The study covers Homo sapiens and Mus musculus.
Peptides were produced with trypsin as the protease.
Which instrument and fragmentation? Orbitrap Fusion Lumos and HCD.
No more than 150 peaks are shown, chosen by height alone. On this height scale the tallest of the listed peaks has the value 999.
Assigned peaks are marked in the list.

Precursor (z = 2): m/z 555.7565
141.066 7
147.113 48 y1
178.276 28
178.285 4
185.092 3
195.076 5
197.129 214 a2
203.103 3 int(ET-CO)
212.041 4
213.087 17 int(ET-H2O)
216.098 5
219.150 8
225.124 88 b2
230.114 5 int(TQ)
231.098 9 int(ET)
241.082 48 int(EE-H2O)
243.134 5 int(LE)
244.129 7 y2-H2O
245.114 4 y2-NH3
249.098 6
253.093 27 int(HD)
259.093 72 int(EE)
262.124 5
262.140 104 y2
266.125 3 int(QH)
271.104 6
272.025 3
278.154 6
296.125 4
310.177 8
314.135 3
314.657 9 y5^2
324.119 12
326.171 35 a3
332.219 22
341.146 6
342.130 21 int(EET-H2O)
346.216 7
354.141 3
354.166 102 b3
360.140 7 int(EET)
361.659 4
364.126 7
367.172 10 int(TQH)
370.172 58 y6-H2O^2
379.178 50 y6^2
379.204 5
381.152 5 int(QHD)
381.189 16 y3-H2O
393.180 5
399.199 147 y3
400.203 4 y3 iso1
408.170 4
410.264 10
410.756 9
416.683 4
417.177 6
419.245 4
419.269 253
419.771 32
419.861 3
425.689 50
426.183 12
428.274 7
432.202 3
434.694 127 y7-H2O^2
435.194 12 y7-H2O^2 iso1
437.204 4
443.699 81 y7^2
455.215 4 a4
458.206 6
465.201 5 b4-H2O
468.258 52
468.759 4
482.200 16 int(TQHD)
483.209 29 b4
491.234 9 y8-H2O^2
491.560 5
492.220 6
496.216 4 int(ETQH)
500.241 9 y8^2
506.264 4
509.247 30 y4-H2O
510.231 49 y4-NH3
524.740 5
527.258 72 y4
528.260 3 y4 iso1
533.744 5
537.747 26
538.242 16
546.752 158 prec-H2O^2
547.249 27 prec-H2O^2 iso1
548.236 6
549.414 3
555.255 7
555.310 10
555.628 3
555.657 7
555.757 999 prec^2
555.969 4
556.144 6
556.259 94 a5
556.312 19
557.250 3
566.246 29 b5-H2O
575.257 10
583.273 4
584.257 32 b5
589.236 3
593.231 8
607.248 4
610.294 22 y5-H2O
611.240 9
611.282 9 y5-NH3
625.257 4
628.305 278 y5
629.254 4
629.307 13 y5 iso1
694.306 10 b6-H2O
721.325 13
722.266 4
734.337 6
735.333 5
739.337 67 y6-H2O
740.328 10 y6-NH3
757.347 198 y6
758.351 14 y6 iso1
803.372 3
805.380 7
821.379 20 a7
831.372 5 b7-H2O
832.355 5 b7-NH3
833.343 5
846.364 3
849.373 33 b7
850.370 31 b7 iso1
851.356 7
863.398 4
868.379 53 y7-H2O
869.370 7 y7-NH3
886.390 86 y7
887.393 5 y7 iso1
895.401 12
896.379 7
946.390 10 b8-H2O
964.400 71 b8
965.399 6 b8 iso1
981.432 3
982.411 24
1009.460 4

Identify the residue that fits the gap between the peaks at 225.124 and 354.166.
The match is glutamate (E): gap 129.042, residue mass 129.043.

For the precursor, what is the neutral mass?
Evaluating 2 × (m/z − 1.00728) gives 1109.498 Da.

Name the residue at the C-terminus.
K, lysine.

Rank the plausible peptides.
{"(pyro)-QLEETQHDK": "near certain, 99%"}

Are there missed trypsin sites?
Missed sites: 0.

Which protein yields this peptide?
Liprin-alpha-1 (PPFIA1, Q13136, Homo sapiens), residues 489 to 497; number of other genes with the same peptide: 1.